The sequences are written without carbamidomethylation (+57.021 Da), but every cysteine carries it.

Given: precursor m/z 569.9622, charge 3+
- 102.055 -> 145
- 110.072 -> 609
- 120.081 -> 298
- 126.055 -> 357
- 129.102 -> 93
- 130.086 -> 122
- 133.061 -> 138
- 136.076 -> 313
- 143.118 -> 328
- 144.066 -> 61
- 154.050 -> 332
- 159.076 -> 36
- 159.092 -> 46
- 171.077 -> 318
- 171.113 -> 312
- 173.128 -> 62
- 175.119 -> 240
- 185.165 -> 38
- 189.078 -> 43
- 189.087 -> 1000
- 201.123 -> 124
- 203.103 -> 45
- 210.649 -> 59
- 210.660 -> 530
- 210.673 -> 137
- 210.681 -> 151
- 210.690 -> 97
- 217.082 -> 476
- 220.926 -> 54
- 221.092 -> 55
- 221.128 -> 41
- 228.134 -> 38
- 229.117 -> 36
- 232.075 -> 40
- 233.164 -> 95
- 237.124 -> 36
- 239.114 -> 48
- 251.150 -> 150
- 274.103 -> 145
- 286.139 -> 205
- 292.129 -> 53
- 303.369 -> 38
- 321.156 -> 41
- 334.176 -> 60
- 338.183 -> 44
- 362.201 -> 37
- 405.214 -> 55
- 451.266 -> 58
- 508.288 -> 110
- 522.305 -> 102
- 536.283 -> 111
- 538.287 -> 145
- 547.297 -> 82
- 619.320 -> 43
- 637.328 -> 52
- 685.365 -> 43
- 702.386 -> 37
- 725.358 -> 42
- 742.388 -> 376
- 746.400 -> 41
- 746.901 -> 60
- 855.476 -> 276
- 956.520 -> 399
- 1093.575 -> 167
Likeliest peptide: SEGLDLHTIGYAIYR, firm, 99%
Elemental formula: C77H118N20O24 | Theoretical neutral mass: 1706.8628 Da | Cleavages seen: 11 of 14 | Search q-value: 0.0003 | Neutral mass: 1706.865 Da | Order not fixed by the main ion series: S1-E2, L4-L6
Peak identities: 102.055 is immonium E, 110.072 is immonium H, 136.076 is immonium Y, 143.118 is internal GL-CO, 171.113 is internal GL, 175.119 is y(1), 189.087 is a(2), 201.123 is internal LD-CO, 217.082 is b(2), 221.092 is internal GY, 229.117 is internal LD, 239.114 is internal HT, 251.150 is internal LH, 274.103 is b(3), 286.139 is internal GLD, 292.129 is internal GYA, 321.156 is y(2)-NH3, 334.176 is internal IGY, 338.183 is y(2), 405.214 is internal IGYA, 451.266 is y(3), 522.305 is y(4), 538.287 is y(9)-H2O 2+, 547.297 is y(9) 2+, 685.365 is y(5), 725.358 is y(6)-NH3, 742.388 is y(6), 746.400 is y(13) 2+, 746.901 is y(13) 2+ iso1, 855.476 is y(7), 956.520 is y(8), 1093.575 is y(9)

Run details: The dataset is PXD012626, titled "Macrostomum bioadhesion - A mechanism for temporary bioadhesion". organism=Macrostomum lignano. The proteins were cleaved with trypsin. Data were collected with HCD fragmentation on Q Exactive.